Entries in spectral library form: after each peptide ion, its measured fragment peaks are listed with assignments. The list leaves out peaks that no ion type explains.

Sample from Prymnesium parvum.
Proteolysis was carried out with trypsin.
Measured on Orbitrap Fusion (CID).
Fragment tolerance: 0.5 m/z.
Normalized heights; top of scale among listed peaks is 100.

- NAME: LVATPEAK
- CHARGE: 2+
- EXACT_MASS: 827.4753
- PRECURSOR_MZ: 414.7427
|mass|RA|Annotation|
|:---|:---|:---|
|185.17|50|a2|
|213.20|54|b2|
|218.17|5|y2|
|284.14|5|b3|
|385.28|3|b4|
|405.75|18|parent-H2O++|
|444.19|5|y4|
|545.33|5|y5|
|546.36|3|y5 13C|
|611.31|2|b6|
|616.37|100|y6|
|617.34|43|y6 13C|
|715.36|3|y7|
ID confidence: 99%

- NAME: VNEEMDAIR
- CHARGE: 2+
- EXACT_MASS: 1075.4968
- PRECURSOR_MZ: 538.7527
|mass|RA|Annotation|
|:---|:---|:---|
|175.21|8|y1|
|214.08|19|b2|
|341.29|27|y3-H2O|
|343.18|15|b3|
|359.21|8|y3|
|432.23|8|y7++|
|454.31|8|b4-H2O|
|472.26|9|b4|
|474.30|15|y4|
|489.25|8|y8++|
|529.90|100|parent-H2O++|
|605.35|25|y5|
|718.26|8|b6|
|734.37|24|y6|
|735.36|14|y6 13C|
|863.42|46|y7|
ID confidence: 99%

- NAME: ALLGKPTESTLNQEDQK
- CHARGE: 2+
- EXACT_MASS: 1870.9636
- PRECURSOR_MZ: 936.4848
|mass|RA|Annotation|
|:---|:---|:---|
|483.32|6|b5|
|664.46|4|b7-NH3|
|759.37|5|y13++|
|761.33|3|y6|
|787.96|4|y14++|
|844.45|11|y15++|
|927.55|7|parent-H2O++|
|1062.59|13|y9|
|1093.59|4|b11-H2O|
|1208.54|4|b12-NH3|
|1225.71|4|b12|
|1371.78|3|y12-H2O|
|1389.69|100|y12|
|1574.85|3|y14|
|1597.81|20|b15|
ID confidence: 99%

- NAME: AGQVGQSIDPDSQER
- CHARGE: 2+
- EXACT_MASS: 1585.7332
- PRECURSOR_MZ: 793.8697
|mass|RA|Annotation|
|:---|:---|:---|
|257.16|11|b3|
|304.14|3|y2|
|328.27|6|a4|
|356.24|11|b4|
|396.20|4|b5-NH3|
|413.17|6|b5|
|432.27|3|y3|
|519.28|16|y4|
|520.20|3|y4 13C|
|524.20|12|b6-NH3|
|541.32|18|b6|
|542.17|3|b6 13C|
|610.40|3|b7-H2O|
|634.20|3|y5|
|723.37|20|b8-H2O|
|731.38|100|y6|
|732.34|24|y6 13C|
|741.42|22|b8|
|742.29|6|b8 13C|
|784.87|14|parent-H2O++|
|838.46|4|b9-H2O|
|839.41|5|b9-NH3|
|846.40|87|y7|
|847.40|23|y7 13C|
|856.49|50|b9|
|857.41|14|b9 13C|
|959.54|22|y8|
|960.50|10|y8 13C|
|1046.54|42|y9|
|1047.56|15|y9 13C|
|1068.48|8|b11|
|1174.60|11|y10|
|1214.50|5|y11-NH3|
|1231.58|46|y11|
|1232.63|19|y11 13C|
|1283.57|3|b13|
|1330.57|8|y12|
|1331.63|5|y12 13C|
|1412.66|3|b14|
ID confidence: 99%

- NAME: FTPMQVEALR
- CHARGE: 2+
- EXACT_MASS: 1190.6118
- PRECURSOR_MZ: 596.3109
|mass|RA|Annotation|
|:---|:---|:---|
|221.16|4|a2|
|249.15|9|b2|
|359.28|4|y3|
|414.86|18|y7-H2O++|
|471.28|3|y4-NH3|
|472.27|100|y8++|
|488.27|4|y4|
|704.42|3|b6|
|715.33|6|y6|
|828.48|9|y7-H2O|
|943.54|22|y8|
|944.53|9|y8 13C|
ID confidence: 99%

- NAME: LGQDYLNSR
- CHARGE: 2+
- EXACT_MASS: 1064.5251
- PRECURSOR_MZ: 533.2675
|mass|RA|Annotation|
|:---|:---|:---|
|171.11|10|b2|
|175.10|7|y1|
|244.13|8|y2-H2O|
|262.23|35|y2|
|282.17|5|b3-NH3|
|299.27|26|b3|
|376.26|81|y3|
|396.16|5|b4-H2O|
|414.26|42|b4|
|439.23|30|y7-H2O++|
|448.22|63|y7++|
|476.71|9|y8++|
|489.29|90|y4|
|524.29|57|parent-H2O++|
|559.27|12|b5-H2O|
|577.25|26|b5|
|652.40|61|y5|
|672.37|6|b6-H2O|
|690.37|31|b6|
|767.38|100|y6|
|787.39|7|b7-NH3|
|804.33|6|b7|
|952.46|25|y8|
ID confidence: 99%